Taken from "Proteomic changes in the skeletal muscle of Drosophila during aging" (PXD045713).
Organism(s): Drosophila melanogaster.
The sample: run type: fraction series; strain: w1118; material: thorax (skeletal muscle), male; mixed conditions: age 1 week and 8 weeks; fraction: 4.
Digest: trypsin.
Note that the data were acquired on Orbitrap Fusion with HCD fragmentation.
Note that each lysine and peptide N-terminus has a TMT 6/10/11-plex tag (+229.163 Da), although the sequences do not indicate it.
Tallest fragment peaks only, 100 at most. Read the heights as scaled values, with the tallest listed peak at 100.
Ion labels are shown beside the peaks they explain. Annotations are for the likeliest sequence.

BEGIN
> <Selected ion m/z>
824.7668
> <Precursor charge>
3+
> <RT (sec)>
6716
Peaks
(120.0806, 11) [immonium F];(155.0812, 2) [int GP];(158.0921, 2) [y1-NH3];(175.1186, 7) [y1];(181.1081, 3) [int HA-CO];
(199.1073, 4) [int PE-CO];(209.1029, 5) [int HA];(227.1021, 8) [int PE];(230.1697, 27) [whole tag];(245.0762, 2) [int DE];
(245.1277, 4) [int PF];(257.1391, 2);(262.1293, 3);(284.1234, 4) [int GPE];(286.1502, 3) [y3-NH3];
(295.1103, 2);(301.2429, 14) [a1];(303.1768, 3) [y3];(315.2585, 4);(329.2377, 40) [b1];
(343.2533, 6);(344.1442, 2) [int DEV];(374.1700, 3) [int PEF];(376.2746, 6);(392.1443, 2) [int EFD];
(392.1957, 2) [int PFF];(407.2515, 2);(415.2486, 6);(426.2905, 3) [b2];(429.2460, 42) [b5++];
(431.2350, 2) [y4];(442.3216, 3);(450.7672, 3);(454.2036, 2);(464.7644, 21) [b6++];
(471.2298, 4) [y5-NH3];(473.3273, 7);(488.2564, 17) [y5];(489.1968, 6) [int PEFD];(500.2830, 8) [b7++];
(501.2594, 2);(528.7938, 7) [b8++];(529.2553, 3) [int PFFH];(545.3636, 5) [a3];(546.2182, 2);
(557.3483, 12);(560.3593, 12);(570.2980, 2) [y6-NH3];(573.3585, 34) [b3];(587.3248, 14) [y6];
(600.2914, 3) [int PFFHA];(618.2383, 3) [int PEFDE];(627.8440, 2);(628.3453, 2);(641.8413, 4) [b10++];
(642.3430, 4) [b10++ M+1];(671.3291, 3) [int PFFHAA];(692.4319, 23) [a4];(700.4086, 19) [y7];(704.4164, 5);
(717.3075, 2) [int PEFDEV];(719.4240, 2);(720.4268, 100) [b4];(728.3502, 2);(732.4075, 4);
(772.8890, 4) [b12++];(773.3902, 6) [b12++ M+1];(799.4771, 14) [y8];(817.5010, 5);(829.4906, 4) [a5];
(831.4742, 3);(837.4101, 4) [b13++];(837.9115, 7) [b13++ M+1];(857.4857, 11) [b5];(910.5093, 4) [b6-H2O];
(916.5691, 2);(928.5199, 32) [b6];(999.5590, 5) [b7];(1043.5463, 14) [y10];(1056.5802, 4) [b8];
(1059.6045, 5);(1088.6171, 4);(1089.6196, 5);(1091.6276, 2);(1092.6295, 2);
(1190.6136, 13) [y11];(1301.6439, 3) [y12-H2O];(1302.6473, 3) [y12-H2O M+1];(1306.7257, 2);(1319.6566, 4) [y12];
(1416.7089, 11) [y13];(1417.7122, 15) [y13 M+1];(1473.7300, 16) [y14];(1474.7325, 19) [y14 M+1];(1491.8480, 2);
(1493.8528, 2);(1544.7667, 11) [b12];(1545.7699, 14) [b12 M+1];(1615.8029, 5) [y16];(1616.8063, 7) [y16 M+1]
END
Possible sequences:
1. VPFFHAAGPEFDEVLVGQGAR (0.99)
Mods: only the fixed ones
Error: -0.6 ppm
Matched intensity: 85%
Cleavages seen: 19 of 20
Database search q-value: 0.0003
Precursor neutral mass: 2471.279 Da
Residues whose order the peaks leave open: G19-A20
Probable co-eluting peptide: IVDFIVGDSPK/2 at m/z 824.49, with 376.2746: y1, 442.3216: b2, 473.3273: y2, 557.3483: b3, 560.3593: y3, 704.4164: b4, 732.4075: y5, 817.5010: b5, 831.4742: y6, 916.5691: b6, 1088.6171: b8, 1091.6276: y8